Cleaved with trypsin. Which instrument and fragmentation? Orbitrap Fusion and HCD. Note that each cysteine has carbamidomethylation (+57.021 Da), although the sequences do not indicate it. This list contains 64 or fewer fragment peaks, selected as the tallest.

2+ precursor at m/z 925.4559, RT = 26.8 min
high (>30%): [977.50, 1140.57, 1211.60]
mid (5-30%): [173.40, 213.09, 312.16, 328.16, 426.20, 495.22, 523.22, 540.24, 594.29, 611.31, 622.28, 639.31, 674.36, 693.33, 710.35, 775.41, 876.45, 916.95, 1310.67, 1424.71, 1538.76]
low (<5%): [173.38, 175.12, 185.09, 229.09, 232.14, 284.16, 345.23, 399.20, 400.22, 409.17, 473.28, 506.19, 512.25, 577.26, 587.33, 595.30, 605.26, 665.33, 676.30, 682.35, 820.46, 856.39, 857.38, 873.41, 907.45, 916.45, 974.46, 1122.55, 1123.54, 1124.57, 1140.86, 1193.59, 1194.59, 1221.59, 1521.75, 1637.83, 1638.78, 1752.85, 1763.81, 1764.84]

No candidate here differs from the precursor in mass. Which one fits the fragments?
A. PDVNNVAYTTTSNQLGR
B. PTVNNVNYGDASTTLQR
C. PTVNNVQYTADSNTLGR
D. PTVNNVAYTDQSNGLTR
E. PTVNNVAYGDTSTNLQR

PDVNNVAYTTTSNQLGR, labeled A.

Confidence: almost certain, 99%
Explained peaks: y1 +R = 175.12; y2 +G = 232.14; y3 +L = 345.23; y4 +Q = 473.28; y5 +N = 587.33; y6 +S = 674.36; y7 +T = 775.41; y8 +T = 876.45; y9 +T = 977.50; y10 +Y = 1140.57; y11 +A = 1211.60; y12 +V = 1310.67; y13 +N = 1424.71; y14 +N = 1538.76; y15 +V = 1637.83; y16 +D = 1752.85; b2 +PD = 213.09; b3 +V = 312.16; b4 +N = 426.20; b5 +N = 540.24; b6 +V = 639.31; b7 +A = 710.35; b8 +Y = 873.41; b9 +T = 974.46; y10-H2O = 1122.55; y10-NH3 = 1123.54; y11-H2O = 1193.59; b4-NH3 = 409.17; b5-NH3 = 523.22; b6-NH3 = 622.28; b7-NH3 = 693.33; b8-NH3 = 856.39; a2 = 185.09; a3 = 284.16; a5 = 512.25; a6 = 611.31; a7 = 682.35; p-H2O^2+ = 916.45; p-NH3^2+ = 916.95; int(NN) = 229.09; int(VNN) = 328.16; int(NNVA) = 399.20; y11-H2O M+1 = 1194.59